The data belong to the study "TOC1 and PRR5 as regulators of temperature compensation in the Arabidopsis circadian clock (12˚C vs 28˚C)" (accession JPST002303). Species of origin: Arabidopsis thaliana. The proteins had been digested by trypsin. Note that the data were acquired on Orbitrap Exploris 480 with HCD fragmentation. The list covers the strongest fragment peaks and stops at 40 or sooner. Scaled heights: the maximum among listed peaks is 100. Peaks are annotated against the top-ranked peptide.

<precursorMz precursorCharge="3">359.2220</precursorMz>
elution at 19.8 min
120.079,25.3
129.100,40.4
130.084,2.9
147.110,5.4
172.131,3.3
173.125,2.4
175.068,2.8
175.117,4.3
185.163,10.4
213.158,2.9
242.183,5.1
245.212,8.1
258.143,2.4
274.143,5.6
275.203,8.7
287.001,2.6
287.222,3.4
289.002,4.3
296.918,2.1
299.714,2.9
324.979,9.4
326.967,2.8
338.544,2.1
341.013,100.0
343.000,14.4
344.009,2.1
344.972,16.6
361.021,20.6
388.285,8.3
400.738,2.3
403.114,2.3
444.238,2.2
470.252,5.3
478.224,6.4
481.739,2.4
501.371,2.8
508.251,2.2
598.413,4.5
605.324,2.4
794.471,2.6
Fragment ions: 129.100 [y1-H2O], 120.079 [imm. F], 275.203 [y2], 388.285 [y3], 478.224 [b4], 147.110 [y1], 598.413 [y5], 130.084 [y1-NH3], 299.714 [y5^2+], 501.371 [y4], 400.738 [y7^2+]
Putative IDs:
1. FKDSPLLKK: very strong
Mods: none
Formula: C51H86N12O13
Mass error: +0.4 ppm
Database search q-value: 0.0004
Observed mass: 1074.644 Da
Residues the ladder does not order: F1-K2, D3-S4